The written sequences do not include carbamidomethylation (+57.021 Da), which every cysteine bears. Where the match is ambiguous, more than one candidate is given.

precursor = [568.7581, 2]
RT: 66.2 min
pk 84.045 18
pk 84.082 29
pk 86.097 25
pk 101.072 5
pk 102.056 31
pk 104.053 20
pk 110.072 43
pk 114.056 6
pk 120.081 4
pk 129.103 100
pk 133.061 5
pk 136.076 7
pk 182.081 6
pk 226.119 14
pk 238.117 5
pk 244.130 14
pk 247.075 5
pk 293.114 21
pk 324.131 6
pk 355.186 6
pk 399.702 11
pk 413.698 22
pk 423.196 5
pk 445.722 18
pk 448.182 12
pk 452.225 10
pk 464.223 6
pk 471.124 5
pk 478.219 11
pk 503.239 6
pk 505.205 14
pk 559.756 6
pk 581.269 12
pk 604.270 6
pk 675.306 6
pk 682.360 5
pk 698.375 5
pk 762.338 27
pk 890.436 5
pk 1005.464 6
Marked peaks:
| m/z | ion |
|---|---|
| 84.045 | imm(E-H2O) |
| 84.082 | imm(K-NH3) |
| 102.056 | imm(E) |
| 104.053 | imm(M) |
| 110.072 | imm(H) |
| 136.076 | imm(Y) |
| 182.081 | y1+ |
| 244.130 | int(DK) |
| 247.075 | b2+ |
| 293.114 | y2-H2O+ |
| 324.131 | int(GHE) |
| 413.698 | b8++ |
| 423.196 | int(VGHE) |
| 445.722 | y8++ |
| 448.182 | y3+ |
| 478.219 | b9++ |
| 503.239 | y9++ |
| 505.205 | y4+ |
| 559.756 | parent-H2O++ |
| 604.270 | y5+ |
| 675.306 | y6+ |
| 762.338 | y7+ |
| 890.436 | y8+ |
| 1005.464 | y9+ |
Peptide: MDKSAVGHEY
Certainty: 99%
Could also be: none found
Modified residues: none
Chemical formula: C48H73N13O17S
Matched intensity: 61%
Cleavages seen: 9 of 9
Order not shown by the fragments: none

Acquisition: Source organism: Homo sapiens. The sample: material: glioblastoma cell line cells. Which fragmentation method? HCD.